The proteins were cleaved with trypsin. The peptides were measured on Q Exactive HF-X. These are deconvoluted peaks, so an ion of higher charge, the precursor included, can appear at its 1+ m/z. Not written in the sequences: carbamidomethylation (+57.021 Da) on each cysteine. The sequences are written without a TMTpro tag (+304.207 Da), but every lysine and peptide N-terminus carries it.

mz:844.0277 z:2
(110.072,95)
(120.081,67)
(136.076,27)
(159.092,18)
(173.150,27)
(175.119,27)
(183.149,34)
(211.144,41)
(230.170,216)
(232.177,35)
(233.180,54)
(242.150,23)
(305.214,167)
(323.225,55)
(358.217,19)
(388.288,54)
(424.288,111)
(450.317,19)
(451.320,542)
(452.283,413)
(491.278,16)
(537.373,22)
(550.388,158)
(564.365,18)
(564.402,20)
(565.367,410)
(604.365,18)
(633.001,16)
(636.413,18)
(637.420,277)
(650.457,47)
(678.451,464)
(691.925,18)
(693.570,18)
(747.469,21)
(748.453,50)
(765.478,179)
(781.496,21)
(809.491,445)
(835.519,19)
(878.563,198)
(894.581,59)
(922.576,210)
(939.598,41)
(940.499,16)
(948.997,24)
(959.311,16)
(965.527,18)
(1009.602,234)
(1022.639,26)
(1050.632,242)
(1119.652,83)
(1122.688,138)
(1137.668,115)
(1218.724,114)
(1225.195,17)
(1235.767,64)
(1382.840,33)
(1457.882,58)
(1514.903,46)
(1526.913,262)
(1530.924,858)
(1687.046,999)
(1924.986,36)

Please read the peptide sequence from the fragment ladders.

Since the precursor at m/z 844.0277 has charge 2+, its neutral mass is 1686.041 Da.

y series, read from the C-terminus, starting from water plus a proton (19.018):
y1 451.320: +432.302 = K(+304.21)
y2 550.388: +99.068 = V
y3 637.420: +87.032 = S
y4 765.478: +128.058 = Q
y5 878.563: +113.085 = L/I
y6 1009.602: +131.039 = M
y7 1122.688: +113.086 = L/I
y8 1235.767: +113.079 = L/I
Interval from the last y ion to the full peptide (MH+): 451.28 = F with the terminal +304.21

b-ion series, N-terminus onward, starting at 1.007 (a proton):
b1 452.283: +451.276 = F with the terminal +304.21
b2 565.367: +113.084 = L/I
b3 678.451: +113.084 = L/I
b4 809.491: +131.040 = M
b5 922.576: +113.085 = L/I
b6 1050.632: +128.056 = Q
b7 1137.668: +87.036 = S
What remains between the final b ion and the whole peptide (MH+, less water)? 531.37 = a gap that could be K(+304.21) + V

Assigned peptide FLLMLQSVK, theoretical mass 1686.040 Da. The mass differences alone cannot distinguish L from I.

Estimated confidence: near certain, 99%
Marked peaks: 120.081 (immonium F), 242.150 (internal-LQ), 305.214 (tag ion), 358.217 (internal-LLM), 424.288 (a1), 451.320 (y1), 452.283 (b1), 537.373 (a2), 550.388 (y2), 565.367 (b2), 637.420 (y3), 650.457 (a3), 678.451 (b3), 747.469 (y4-H2O), 748.453 (y4-NH3), 765.478 (y4), 781.496 (a4), 809.491 (b4), 835.519 (p-NH3²⁺), 878.563 (y5), 894.581 (a5), 922.576 (b5), 1009.602 (y6), 1022.639 (a6), 1050.632 (b6), 1119.652 (b7-H2O), 1122.688 (y7), 1137.668 (b7), 1218.724 (b8-H2O), 1235.767 (y8), 1687.046 (p)